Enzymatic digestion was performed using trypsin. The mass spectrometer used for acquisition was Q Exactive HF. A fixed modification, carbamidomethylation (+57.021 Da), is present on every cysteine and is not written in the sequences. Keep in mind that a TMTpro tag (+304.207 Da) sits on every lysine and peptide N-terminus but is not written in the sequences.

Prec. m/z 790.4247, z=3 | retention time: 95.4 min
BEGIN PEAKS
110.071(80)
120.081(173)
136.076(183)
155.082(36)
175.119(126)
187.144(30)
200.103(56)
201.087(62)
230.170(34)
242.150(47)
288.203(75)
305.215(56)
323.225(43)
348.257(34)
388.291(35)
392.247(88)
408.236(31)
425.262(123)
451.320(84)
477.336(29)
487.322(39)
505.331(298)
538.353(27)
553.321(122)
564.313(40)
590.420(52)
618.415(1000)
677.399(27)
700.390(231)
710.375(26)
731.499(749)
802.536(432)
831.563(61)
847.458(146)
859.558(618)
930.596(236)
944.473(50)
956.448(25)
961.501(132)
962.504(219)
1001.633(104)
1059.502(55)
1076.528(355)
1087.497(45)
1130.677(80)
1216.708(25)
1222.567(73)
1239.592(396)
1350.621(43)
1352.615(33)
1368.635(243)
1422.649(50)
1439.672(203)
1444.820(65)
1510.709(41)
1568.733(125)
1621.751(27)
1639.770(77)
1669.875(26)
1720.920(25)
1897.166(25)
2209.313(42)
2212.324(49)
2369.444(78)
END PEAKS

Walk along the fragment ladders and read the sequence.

For the precursor at m/z 790.4247 in charge state 3+, the neutral mass is 2368.252 Da.

The y-ion series, read from the C-terminus, with a start of 19.018 (water plus a proton):
y1 175.119: +156.101 = R
y2 288.203: +113.084 = L/I
y3 425.262: +137.059 = H
y4 553.321: +128.059 = Q
y5 700.390: +147.069 = F
y6 847.458: +147.068 = F
y7 961.501: +114.043 = N
y8 1076.528: +115.027 = D
y9 1239.592: +163.064 = Y
y10 1368.635: +129.043 = E
y11 1439.672: +71.037 = A
y12 1510.709: +71.037 = A
Final y -> MH+: 858.55 = an unresolved gap

In the b series, reading runs from the N-terminus and begins at a proton (1.007):
b1 392.247: +391.240 = S with the terminal +304.21
b2 505.331: +113.084 = L/I
b3 618.415: +113.084 = L/I
b4 731.499: +113.084 = L/I
b5 802.536: +71.037 = A
b6 859.558: +57.022 = G
b7 930.596: +71.038 = A
b8 1001.633: +71.037 = A
b9 1130.677: +129.044 = E
b(n) 1669.875: +539.198 = an unresolved gap

SLLLAGAAEYDNFFQHLR is the matched peptide, and its calculated mass is 2368.250 Da. Note that the steps do not separate L from I.

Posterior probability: 99%
Ion assignments:
618.42	b3
731.50	b4
859.56	b6
802.54	b5
1239.59	y9
1076.53	y8
505.33	b2
1368.64	y10
930.60	b7
700.39	y5
1439.67	y11
136.08	imm. Y
120.08	imm. F
847.46	y6
961.50	y7
175.12	y1
425.26	y3
553.32	y4
1001.63	b8
392.25	b1
110.07	imm. H
1130.68	b9
288.20	y2
1222.57	y9-17
201.09	int(AE)
831.56	a6
305.22	intact tag
200.10	int(AGA)
1059.50	y8-17
590.42	a3
1422.65	y11-17
944.47	y7-17
242.15	int(LAG)
1350.62	y10-18
1510.71	y12
487.32	b2-18
408.24	y3-17
477.34	a2
1621.75	y14-17
1669.88	b13